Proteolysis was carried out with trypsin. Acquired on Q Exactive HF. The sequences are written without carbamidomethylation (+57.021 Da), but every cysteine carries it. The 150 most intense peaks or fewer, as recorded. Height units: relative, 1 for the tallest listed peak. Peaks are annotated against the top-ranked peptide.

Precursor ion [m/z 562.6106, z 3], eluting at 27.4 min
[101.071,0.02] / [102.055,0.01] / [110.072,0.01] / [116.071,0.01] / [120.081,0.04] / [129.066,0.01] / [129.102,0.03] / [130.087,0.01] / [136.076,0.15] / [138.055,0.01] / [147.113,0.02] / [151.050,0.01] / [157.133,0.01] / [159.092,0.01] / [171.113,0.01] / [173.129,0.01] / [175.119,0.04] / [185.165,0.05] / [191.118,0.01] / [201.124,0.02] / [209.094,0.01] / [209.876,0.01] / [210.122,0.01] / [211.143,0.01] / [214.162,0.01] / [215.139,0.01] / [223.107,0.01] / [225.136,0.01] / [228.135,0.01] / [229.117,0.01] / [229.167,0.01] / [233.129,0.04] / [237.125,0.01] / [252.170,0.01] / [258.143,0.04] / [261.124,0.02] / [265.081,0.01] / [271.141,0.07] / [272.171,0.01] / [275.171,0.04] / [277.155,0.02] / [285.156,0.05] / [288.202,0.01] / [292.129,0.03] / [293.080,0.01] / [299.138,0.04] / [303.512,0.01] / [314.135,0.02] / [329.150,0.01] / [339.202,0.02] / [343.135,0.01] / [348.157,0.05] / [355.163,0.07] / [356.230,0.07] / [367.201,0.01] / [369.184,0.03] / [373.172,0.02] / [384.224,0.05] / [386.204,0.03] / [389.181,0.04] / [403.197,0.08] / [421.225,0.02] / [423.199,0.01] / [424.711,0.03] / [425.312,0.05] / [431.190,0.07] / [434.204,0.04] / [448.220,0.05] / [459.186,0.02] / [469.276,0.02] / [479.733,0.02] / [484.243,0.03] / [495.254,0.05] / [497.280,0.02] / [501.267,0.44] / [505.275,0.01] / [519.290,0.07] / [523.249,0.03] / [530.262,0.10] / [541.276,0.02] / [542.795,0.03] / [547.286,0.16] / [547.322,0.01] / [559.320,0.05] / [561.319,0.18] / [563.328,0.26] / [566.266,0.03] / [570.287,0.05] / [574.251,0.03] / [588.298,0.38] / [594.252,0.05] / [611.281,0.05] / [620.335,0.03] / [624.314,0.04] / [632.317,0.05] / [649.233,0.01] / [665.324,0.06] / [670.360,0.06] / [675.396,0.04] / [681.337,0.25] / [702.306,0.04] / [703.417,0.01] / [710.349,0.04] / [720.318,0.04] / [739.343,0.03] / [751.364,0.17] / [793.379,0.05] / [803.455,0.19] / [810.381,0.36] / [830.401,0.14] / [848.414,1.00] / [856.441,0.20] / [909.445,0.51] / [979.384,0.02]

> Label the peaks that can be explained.
147.113 y1, 275.171 y2, 501.267 y4, 588.298 y5, 751.364 y6, 848.414 y7, 424.711 y7^2, 271.141 b3, 384.224 b4, 547.286 b5, 710.349 b6, 130.087 y1-NH3, 258.143 y2-NH3, 386.204 y3-H2O, 484.243 y4-NH3, 570.287 y5-H2O, 830.401 y7-H2O, 479.733 y8-H2O^2, 367.201 b4-NH3, 530.262 b5-NH3, 129.102 a2, 356.230 a4, 519.290 a5, 228.135 int. NL, 233.129 int. PY-CO, 261.124 int. PY, 277.155 int. LY, 285.156 int. GNL, 292.129 int. YQ, 314.135 int. SPE, 348.157 int. PYS, 355.163 int. PEQ, 389.181 int. YQP, 448.220 int. GNLY, 574.251 int. PYSPE, 702.306 int. PYSPEQ, 101.071 immonium Q, 102.055 immonium E, 136.076 immonium Y

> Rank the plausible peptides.
VGNLYYQPYSPEQK (very high)

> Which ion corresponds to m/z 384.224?
The ion observed at m/z 384.224 is b4. It represents the first 4 residues (VGNL), charge 1+.

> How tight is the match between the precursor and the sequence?
With a calculated m/z of 562.6105, the error comes to +0.2 ppm.